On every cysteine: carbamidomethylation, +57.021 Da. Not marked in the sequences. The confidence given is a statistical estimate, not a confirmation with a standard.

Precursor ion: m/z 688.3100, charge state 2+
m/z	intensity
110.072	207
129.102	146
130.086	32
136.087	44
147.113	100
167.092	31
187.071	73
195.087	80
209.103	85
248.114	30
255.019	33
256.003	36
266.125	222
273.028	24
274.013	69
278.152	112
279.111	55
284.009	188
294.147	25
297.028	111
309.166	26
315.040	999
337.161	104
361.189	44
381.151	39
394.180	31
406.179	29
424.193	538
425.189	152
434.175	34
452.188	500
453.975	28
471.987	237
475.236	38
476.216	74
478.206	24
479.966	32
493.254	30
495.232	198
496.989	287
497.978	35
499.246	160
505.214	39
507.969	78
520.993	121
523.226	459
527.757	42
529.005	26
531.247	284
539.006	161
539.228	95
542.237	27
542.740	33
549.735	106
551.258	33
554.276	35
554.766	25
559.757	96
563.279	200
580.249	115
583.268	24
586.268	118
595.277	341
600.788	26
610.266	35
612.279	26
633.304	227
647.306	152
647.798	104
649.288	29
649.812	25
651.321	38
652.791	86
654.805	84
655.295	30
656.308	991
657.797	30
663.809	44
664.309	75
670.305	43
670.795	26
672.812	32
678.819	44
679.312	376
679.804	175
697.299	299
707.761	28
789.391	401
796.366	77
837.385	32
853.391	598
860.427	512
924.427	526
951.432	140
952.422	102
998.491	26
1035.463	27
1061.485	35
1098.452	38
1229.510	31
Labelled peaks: 147.113 -> y1 +K, 278.152 -> y2 +M, 425.189 -> y3 +M(ox), 539.228 -> y4 +N, 610.266 -> y5 +A, 697.299 -> y6 +S, 796.366 -> y7 +V, 853.391 -> y8 +G, 924.427 -> y9 +A, 1061.485 -> y10 +H, 531.247 -> y10(2+), 559.757 -> y11(2+) +G, 595.277 -> y12(2+) +A, 652.791 -> y13(2+) +D, 187.071 -> b2 +AD, 452.188 -> b5 +AGH, 523.226 -> b6 +A, 580.249 -> b7 +G, 679.312 -> b8 +V, 837.385 -> b10 +SA, 951.432 -> b11 +N, 476.216 -> b11(2+), 1098.452 -> b12 +M(ox), 549.735 -> b12(2+), 1229.510 -> b13 +M, 129.102 -> y1-H2O, 130.086 -> y1-NH3, 361.189 -> y3-CH4SO, 475.236 -> y4-CH4SO, 633.304 -> y6-CH4SO, 789.391 -> y8-CH4SO, 860.427 -> y9-CH4SO, 499.246 -> y10-CH4SO(2+), 527.757 -> y11-CH4SO(2+), 563.279 -> y12-CH4SO(2+), 586.268 -> y12-H2O(2+), 434.175 -> b5-H2O, 505.214 -> b6-H2O, 424.193 -> a5, 495.232 -> a6, 651.321 -> a8, 656.308 -> precursor-CH4SO(2+), 167.092 -> int GH-CO, 195.087 -> int GH, 209.103 -> int HA, 266.125 -> int AGH, 337.161 -> int AGHA, 381.151 -> int DAGH, 110.072 -> imm. H
Peptide matches:
1) ADAGHAGVSANM(ox)MK - firm
Mods: oxidation on M12 | Chemical formula: C54H90N18O20S2 | Calculated monoisotopic mass: 1374.6020 Da | Precursor error: +2.5 ppm | Matched intensity: 70% | Protein: Spindlin-1 (SPIN1, Q9Y657) | Species: Homo sapiens | Measured neutral mass: 1374.605 Da | Order not fixed by the main ion series: none

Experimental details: Sampled organism(s): Homo sapiens. Protein cleavage by trypsin. Tandem mass spectra were obtained by HCD.